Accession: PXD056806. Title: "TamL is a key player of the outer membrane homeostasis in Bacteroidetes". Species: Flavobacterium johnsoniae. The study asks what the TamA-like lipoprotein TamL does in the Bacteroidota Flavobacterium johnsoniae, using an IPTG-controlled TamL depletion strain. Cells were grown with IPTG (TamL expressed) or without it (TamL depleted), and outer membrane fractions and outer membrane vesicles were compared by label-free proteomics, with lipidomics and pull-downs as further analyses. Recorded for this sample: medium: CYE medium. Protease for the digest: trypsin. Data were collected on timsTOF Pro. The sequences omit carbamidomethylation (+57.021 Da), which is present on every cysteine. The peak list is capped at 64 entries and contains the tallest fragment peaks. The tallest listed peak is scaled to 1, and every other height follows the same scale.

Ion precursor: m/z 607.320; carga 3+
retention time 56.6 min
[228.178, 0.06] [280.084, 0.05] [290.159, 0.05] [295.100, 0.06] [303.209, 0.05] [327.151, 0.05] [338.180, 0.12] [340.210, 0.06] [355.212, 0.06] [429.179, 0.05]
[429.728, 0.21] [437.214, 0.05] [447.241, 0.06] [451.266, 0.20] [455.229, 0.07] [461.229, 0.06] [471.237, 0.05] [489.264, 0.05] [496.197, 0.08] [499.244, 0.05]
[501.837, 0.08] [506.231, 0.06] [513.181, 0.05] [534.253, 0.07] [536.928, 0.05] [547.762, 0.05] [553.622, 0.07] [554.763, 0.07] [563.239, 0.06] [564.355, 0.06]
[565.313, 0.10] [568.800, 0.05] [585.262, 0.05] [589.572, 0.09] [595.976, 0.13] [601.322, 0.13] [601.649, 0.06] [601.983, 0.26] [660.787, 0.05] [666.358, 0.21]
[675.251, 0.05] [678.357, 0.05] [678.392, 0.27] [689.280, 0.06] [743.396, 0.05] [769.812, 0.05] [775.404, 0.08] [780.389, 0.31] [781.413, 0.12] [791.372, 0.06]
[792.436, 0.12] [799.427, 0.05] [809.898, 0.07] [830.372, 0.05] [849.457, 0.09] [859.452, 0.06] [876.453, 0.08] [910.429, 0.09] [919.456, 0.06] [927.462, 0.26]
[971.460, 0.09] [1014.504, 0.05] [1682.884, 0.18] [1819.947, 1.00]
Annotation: 303.209 y2, 565.313 y4, 666.358 y5, 780.389 y6, 927.462 y7, 1682.884 y14, 338.180 b3, 451.266 b4, 564.355 b5, 678.392 b6, 792.436 b7, 447.241 b8^2, 910.429 y7-NH3, 455.229 y7-H2O^2, 775.404 b7-NH3, 876.453 b8-NH3, 568.800 b10-H2O^2, 601.322 precursor-H2O^3, 601.649 precursor-NH3^3, 1819.947 precursor
Assignment: HSLLLNNTFNTFDRK
How sure: firm
PTMs: none | Calculated monoisotopic mass: 1818.9377 Da | Explained intensity: 53% | Stretches of unproven order: S2-L3, F12-D13, R14-K15